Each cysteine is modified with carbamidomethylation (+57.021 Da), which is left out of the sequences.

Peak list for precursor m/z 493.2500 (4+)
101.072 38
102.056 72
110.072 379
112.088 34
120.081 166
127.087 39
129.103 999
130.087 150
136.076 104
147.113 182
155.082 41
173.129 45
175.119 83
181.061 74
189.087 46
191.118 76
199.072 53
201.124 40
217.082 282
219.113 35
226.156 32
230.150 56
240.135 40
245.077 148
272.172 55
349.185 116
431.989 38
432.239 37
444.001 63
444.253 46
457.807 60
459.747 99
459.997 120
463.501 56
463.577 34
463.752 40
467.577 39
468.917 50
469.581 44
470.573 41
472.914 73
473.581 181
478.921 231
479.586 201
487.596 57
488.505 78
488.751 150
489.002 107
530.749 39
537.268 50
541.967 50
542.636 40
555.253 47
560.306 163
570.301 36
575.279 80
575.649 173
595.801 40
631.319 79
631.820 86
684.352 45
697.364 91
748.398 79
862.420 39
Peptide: DETKKTQNDVLHAENVK at M+1 - 0.90
PTMs: none | Backbone bonds with an ion: 10 of 16 | Source protein: Radixin (RDX, P35241) | Species: Homo sapiens | Neutral mass: 1968.971 Da (M+1 peak)
What each peak is:
101.072 38 imm. Q
102.056 72 imm. E
110.072 379 imm. H
112.088 34 none
120.081 166 none
127.087 39 none
129.103 999 y1-H2O
130.087 150 y1-NH3
136.076 104 none
147.113 182 y1
155.082 41 none
173.129 45 none
175.119 83 none
181.061 74 none
189.087 46 none
191.118 76 none
199.072 53 none
201.124 40 none
217.082 282 a2
219.113 35 none
226.156 32 none
230.150 56 none
240.135 40 none
245.077 148 b2
272.172 55 none
349.185 116 y6(2+)
431.989 38 y15(4+)
432.239 37 y15(4+) 13C
444.001 63 none
444.253 46 none
457.807 60 none
459.747 99 none
459.997 120 none
463.501 56 none
463.577 34 none
463.752 40 none
467.577 39 none
468.917 50 none
469.581 44 none
470.573 41 b12(3+)
472.914 73 none
473.581 181 none
478.921 231 none
479.586 201 none
487.596 57 none
488.505 78 prec-H2O(4+)
488.751 150 prec-NH3(4+)
489.002 107 prec-NH3(4+) 13C
530.749 39 b9(2+)
537.268 50 b14(3+)
541.967 50 y14(3+)
542.636 40 none
555.253 47 none
560.306 163 y5
570.301 36 none
575.279 80 b15(3+)
575.649 173 y15(3+)
595.801 40 none
631.319 79 none
631.820 86 none
684.352 45 y12(2+)
697.364 91 y6
748.398 79 y13(2+)
862.420 39 b15(2+)

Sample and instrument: The sample material stems from Homo sapiens. Experimental condition: strain: K562; material: cytoplasmic fraction; extract: total protein; method: nanoLC-MS/MS Q Exactive Plus, data-dependent; fraction: unfractionated. The peptides result from digestion with trypsin. The method of fragmentation was HCD.